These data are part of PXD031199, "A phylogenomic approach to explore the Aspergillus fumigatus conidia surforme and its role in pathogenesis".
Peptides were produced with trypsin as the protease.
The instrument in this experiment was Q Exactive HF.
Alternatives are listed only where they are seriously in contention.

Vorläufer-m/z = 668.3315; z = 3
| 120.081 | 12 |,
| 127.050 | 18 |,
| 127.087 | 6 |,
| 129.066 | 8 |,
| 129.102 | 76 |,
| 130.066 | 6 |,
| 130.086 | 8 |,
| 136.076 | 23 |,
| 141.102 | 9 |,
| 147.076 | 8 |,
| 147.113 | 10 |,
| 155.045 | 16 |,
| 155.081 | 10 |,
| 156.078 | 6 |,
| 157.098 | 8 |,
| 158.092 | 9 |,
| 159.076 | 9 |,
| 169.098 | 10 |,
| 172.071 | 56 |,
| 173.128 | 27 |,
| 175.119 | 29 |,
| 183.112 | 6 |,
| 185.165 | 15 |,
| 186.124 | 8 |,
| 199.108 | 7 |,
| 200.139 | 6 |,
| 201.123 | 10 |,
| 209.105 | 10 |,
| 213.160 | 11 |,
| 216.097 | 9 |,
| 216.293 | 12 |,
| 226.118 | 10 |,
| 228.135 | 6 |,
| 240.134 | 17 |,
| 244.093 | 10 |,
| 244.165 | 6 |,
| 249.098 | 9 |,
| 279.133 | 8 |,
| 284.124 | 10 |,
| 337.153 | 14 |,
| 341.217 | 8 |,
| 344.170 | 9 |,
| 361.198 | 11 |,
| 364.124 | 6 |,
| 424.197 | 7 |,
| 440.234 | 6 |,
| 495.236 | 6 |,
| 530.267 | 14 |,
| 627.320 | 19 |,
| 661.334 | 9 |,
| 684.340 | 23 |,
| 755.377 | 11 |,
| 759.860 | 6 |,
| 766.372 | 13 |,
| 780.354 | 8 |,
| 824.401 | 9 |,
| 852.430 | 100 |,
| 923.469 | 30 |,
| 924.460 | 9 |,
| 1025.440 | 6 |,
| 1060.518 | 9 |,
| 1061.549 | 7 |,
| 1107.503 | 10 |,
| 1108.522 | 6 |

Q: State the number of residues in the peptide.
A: 20 residues in total.

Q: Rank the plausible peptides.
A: GNLSLNESQHAPAGPPSNGR
Confidence: high, 90%
Not ruled out: none

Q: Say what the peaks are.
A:
m/z 155.045: b(2)-NH3
m/z 158.092: y(1)-NH3
m/z 172.071: b(2)
m/z 175.119: y(1)
m/z 226.118: internal PAG
m/z 240.134: internal APA
m/z 530.267: y(5)
m/z 627.320: y(6)
m/z 684.340: y(7)
m/z 755.377: y(8)
m/z 759.860: y(15)^2+
m/z 852.430: y(9)
m/z 923.469: y(10)
m/z 1060.518: y(11)

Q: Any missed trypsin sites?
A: There are none.

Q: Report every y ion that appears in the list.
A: y1, y5, y6, y7, y8, y9, y10, y11 and y15.